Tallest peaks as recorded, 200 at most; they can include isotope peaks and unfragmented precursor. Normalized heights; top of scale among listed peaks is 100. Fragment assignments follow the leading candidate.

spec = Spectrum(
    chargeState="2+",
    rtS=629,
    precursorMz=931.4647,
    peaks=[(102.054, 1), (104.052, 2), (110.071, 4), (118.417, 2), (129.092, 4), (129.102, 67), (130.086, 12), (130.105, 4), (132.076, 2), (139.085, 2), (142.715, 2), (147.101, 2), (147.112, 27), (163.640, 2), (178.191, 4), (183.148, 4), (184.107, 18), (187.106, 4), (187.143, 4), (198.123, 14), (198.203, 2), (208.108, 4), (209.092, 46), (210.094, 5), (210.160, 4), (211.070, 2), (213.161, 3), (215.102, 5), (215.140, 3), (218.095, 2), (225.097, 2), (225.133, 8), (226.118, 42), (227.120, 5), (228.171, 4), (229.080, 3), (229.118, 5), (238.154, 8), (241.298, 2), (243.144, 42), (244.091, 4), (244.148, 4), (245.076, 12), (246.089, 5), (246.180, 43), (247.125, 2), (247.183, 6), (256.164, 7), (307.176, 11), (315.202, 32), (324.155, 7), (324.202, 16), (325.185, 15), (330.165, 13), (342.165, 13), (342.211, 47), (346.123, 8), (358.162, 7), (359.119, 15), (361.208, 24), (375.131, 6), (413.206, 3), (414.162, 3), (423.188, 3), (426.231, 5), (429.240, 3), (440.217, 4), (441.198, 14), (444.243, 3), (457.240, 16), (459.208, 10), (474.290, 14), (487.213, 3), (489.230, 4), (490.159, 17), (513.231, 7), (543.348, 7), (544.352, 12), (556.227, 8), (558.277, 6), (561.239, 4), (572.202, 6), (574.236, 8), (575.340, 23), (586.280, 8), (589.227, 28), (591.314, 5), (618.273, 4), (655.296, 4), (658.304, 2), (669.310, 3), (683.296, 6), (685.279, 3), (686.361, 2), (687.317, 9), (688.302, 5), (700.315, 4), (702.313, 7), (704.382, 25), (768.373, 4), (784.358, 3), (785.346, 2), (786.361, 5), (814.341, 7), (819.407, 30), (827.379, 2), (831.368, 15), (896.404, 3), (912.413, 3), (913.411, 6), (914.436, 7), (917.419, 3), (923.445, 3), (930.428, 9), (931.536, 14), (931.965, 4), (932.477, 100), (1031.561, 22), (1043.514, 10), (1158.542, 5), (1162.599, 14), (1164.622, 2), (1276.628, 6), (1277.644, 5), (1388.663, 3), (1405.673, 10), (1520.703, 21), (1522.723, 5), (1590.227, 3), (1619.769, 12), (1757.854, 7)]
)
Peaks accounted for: 102.054 immonium E; 104.052 immonium M; 129.102 y1-H2O; 130.086 y1-NH3; 130.105 y1-H2O+i; 147.112 y1; 187.106 internal VD-CO; 187.143 internal TL-CO; 213.161 internal VI; 215.102 internal VD; 215.140 internal TL; 218.095 internal NM-CO; 225.133 b2-H2O; 226.118 b2-NH3; 227.120 b2-NH3+i; 228.171 y2-H2O; 229.118 internal ID; 243.144 b2; 244.091 internal EN; 244.148 b2+i; 245.076 internal DE; 246.089 internal NM; 246.180 y2; 247.183 y2+i; 324.202 b3-H2O; 325.185 b3-NH3; 330.165 internal TLD; 342.211 b3; 346.123 internal DET; 358.162 internal IDE; 359.119 internal DEN; 361.208 y3; 375.131 internal ENM; 440.217 b4-NH3; 457.240 b4; 459.208 internal IDET; 474.290 y4; 490.159 internal DENM; 575.340 y5; 586.280 b5; 683.296 b6-NH3; 686.361 y6-H2O; 700.315 b6; 704.382 y6; 814.341 b7-NH3; 819.407 y7; 831.368 b7; 912.413 b8-H2O; 913.411 b8-NH3; 1031.561 y9; 1043.514 b9; 1158.542 b10; 1162.599 y10; 1276.628 y11; 1388.663 y12-NH3; 1405.673 y12; 1520.703 y13; 1619.769 y14
Leading candidate: NKVDENMVIDETLDVK [very high, 99%]
PTMs: none; Elemental formula: C78H132N20O30S; Calculated monoisotopic mass: 1860.9139 Da; Share of listed intensity explained: 57%; Bonds covered: 13 of 15; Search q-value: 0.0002; Measured neutral mass: 1860.915 Da

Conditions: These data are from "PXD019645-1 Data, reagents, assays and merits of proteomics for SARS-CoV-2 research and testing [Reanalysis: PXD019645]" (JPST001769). The protein sample was treated with trypsin for digestion. Spectra from Orbitrap Fusion Lumos.